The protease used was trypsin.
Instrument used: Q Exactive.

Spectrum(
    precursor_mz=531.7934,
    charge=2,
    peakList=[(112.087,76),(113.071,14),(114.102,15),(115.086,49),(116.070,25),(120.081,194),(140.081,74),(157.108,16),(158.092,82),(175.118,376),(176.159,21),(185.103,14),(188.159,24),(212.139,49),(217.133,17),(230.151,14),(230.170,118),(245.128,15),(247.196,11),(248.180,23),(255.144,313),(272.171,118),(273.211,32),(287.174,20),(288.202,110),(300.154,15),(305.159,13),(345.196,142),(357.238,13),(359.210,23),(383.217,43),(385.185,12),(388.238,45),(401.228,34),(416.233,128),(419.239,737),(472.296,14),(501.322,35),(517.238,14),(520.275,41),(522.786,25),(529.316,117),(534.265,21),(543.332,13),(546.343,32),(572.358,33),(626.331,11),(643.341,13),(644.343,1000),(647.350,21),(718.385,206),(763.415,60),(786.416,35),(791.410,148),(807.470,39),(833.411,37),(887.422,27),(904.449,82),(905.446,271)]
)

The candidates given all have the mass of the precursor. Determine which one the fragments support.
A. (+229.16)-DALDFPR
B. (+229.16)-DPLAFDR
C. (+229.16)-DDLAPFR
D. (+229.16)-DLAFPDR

A, peptide (+229.16)-DALDFPR.

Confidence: confident
What each peak is: b4 (644.343) | y3 (419.239) | y1 (175.118) | y2-NH3 (255.144) | y6 (718.385) | F immonium (120.081) | b5 (791.410) | b1 (345.196) | b2 (416.233) | whole tag (230.170) | y2 (272.171) | b3 (529.316) | y1-NH3 (158.092) | R-NH3 immonium (112.087) | a5 (763.415) | a2 (388.238) | a3 (501.322) | y3-H2O (401.228) | parent-H2O²⁺ (522.786) | y5 (647.350) | y4 (534.265) | int FP-CO (217.133) | y1-H2O (157.108) | int FP (245.128) | int ALD (300.154) | y4-NH3 (517.238) | b4-H2O (626.331)